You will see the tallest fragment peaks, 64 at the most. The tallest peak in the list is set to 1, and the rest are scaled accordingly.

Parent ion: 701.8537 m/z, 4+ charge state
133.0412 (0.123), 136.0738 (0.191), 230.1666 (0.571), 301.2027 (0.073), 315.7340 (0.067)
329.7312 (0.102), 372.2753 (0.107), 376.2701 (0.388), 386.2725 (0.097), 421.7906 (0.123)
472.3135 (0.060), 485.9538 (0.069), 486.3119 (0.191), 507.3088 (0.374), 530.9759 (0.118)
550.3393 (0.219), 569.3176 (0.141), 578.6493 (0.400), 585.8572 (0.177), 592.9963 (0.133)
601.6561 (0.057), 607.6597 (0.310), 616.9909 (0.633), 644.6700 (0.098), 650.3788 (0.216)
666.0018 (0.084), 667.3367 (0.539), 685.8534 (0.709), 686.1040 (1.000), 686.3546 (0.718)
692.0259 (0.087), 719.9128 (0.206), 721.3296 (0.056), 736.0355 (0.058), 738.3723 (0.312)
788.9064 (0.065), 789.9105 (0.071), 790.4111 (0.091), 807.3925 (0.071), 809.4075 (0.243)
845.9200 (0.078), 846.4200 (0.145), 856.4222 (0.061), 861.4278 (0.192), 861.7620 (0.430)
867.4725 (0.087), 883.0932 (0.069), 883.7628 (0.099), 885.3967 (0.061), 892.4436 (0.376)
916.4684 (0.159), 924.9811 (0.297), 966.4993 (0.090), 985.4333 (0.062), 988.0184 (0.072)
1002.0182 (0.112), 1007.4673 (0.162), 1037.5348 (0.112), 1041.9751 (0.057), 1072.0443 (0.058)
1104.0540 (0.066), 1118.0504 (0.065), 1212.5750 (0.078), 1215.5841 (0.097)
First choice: (tmt)-AK(tmt)LAEQAERYDDM(ox)AAC(cam)MK(tmt)
Estimated confidence: 0.99
PTMs: a TMT 6/10/11-plex tag on the N-terminus, a TMT 6/10/11-plex tag on K2, oxidation on M13, carbamidomethylation on C16 and a TMT 6/10/11-plex tag on K18
Formula: C110[13C]12H201N28[15N]3O37S3
Calculated mass: 2803.4275 Da
Precursor mass error: -14.9 ppm
Explained intensity: 71%
Precursor neutral mass: 2803.386 Da
Ion assignments: Imm-C(cam) (133.0412) | Imm-Y (136.0738) | cleaved tag (230.1666) | b1 (301.2027) | b2^2 (329.7312) | y1 (376.2701) | b3^2 (386.2725) | b4^2 (421.7906) | b9^3 (485.9538) | b5^2 (486.3119) | y2 (507.3088) | b6^2 (550.3393) | b11^3 (578.6493) | b7^2 (585.8572) | b12^3 (616.9909) | b8^2 (650.3788) | b13^3 (666.0018) | y3 (667.3367) | p-CH4SO^4 (685.8534) | p-CH4SO^4 13C (686.1040) | p-CH4SO^4 13C2 (686.3546) | b9-NH3^2 (719.9128) | y4 (738.3723) | y5 (809.4075) | b11^2 (867.4725) | y6-CH4SO (892.4436) | b12-NH3^2 (916.4684) | b12^2 (924.9811) | y7-CH4SO (1007.4673)

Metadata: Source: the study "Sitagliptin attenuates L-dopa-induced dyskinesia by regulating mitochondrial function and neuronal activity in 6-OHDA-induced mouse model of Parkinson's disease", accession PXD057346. Species of origin: Mus musculus. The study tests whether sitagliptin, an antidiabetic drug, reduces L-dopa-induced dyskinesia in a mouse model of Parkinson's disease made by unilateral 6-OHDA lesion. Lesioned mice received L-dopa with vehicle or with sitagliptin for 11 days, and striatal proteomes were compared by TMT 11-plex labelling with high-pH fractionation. Protein digestion was performed with trypsin. The instrument was Orbitrap Exploris 240, and the fragmentation method was HCD.